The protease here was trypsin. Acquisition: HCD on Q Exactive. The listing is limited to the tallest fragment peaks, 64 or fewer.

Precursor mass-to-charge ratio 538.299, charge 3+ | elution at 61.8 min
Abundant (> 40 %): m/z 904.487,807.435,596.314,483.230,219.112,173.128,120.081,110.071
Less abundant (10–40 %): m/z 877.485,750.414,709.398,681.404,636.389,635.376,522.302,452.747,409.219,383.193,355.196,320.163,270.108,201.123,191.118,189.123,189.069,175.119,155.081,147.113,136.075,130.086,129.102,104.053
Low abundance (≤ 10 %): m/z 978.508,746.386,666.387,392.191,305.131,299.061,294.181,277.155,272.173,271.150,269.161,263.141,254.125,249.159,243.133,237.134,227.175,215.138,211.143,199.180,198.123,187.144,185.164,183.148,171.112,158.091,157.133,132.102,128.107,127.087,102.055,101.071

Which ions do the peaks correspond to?
175.119 y1; 409.219 y3; 522.302 y4; 750.414 y6; 807.435 y7; 904.487 y8; 452.747 y8(2+); 271.150 b2; 483.230 b4; 596.314 b5; 709.398 b6; 158.091 y1-17; 392.191 y3-17; 254.125 b2-17; 681.404 a6; 127.087 PG-28 internal; 155.081 PG internal; 183.148 IP-28 internal; 199.180 LI-28 internal; 211.143 IP internal; 227.175 LI internal; 249.159 IY-28 internal; 270.108 PGD internal; 277.155 IY internal; 383.193 IPGD internal; 136.075 Y immonium

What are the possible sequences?
NRPDLIPGDLIYAR [high]

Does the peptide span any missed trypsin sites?
None were missed.

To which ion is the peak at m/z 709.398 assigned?
The peak at m/z 709.398 is b6: the first 6 residues (NRPDLI), charge 1+.

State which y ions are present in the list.
y1, y3, y4, y6, y7 and y8.

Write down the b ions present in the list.
b2, b4, b5 and b6.